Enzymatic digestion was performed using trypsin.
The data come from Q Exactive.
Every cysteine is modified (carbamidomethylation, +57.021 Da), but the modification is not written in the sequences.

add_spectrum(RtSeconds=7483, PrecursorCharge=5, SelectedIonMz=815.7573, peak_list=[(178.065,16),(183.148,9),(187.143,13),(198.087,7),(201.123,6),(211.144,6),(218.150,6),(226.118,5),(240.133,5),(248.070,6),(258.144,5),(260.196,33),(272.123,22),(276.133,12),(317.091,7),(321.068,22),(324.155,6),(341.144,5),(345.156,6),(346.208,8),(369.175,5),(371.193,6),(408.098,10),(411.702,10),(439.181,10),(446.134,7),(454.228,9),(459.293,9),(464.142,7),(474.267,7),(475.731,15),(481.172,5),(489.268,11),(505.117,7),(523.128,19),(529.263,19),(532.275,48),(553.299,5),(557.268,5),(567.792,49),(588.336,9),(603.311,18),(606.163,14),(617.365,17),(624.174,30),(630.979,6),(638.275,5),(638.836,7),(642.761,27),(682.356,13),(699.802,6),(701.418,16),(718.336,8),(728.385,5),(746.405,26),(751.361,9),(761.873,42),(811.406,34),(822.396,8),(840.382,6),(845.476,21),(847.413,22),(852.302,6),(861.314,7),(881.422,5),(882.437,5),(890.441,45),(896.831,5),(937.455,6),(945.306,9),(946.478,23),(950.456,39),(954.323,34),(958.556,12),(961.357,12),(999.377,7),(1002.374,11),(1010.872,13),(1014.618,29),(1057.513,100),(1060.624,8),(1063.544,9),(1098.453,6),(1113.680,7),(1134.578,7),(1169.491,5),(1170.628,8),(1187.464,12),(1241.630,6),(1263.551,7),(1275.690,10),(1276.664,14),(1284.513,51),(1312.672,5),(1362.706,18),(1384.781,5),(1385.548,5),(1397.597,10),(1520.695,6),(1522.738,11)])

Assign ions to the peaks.
260.196,y2 +LK
489.268,y4 +ND
617.365,y5 +K
746.405,y6 +E
845.476,y7 +V
958.556,y8 +L
1275.690,y11 +SET
1362.706,y12 +S
1522.738,y13 +C
761.873,y13(2+)
811.406,y14(2+) +V
890.441,y16(2+) +SA
321.068,b2 +CC
408.098,b3 +S
523.128,b4 +D
624.174,b5 +T
861.314,b14(2+)
896.831,b15(2+) +A
728.385,y6-H2O
1170.628,y10-H2O
505.117,b4-H2O
606.163,b5-H2O
852.302,b14-H2O(2+)
1002.374,b17-NH3(2+)
240.133,int. SAV-H2O
258.144,int. SAV
324.155,int. PPE
439.181,int. PPED
464.142,int. CSDT

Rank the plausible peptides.
CCSDTPPEDCERDVADLFQSAVCSSETLVEKNDLK, probability 0.99

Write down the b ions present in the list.
b2, b3, b4, b5, b14 and b15.

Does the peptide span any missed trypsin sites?
Missed cleavage count: 2; located after R12 and K31.

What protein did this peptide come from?
Albumin 1 (alb1, P21848), residues 71 to 105 (not unique: other genes encoding it, 1).